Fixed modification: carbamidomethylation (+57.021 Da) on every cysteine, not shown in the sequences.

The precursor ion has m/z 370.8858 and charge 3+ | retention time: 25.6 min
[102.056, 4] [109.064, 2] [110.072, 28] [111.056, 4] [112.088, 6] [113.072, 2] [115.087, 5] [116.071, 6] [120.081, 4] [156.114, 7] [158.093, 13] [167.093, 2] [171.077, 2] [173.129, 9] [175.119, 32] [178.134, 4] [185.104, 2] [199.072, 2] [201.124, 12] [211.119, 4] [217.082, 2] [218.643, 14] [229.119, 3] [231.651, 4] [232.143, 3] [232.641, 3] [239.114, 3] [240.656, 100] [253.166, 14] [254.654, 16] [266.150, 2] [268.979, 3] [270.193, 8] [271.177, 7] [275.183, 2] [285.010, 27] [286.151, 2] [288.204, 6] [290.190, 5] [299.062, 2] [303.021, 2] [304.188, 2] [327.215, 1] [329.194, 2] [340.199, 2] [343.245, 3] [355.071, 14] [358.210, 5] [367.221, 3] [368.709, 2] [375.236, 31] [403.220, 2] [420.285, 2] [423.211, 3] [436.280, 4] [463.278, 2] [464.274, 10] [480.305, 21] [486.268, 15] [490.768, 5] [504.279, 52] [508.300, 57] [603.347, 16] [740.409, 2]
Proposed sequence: LRTHVESLR
Confidence in the match: almost certain
PTMs: none; Elemental formula: C47H83N17O14; Calculated mass: 1109.6305 Da; Precursor mass error: +4.5 ppm; Matched intensity: 60%
What each peak is: imm. E at 102.06, imm. H at 110.07, imm. R-NH3 at 112.09, y_1-NH3 at 158.09, internal-SL-CO at 173.13, y_1 at 175.12, internal-ES-H2O at 199.07, internal-SL at 201.12, internal-TH-CO at 211.12, internal-ES at 217.08, internal-VE at 229.12, internal-TH at 239.11, b_2-NH3 at 253.17, b_4++ at 254.65, b_2 at 270.19, y_2-NH3 at 271.18, y_2 at 288.20, b_5++ at 304.19, a_3 at 343.25, y_3-NH3 at 358.21, b_6++ at 368.71, y_3 at 375.24, b_7-H2O++ at 403.22, a_4 at 480.31, y_4-H2O at 486.27, y_8-NH3++ at 490.77, y_4 at 504.28, b_4 at 508.30, y_5 at 603.35, y_6 at 740.41

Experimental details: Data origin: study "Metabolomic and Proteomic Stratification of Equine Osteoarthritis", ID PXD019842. The sample originates from Equus caballus. Conditions of this sample: material: synovial fluid; extract: ProteoMiner depleted. The peptides result from digestion with trypsin. Spectra were acquired on Q Exactive.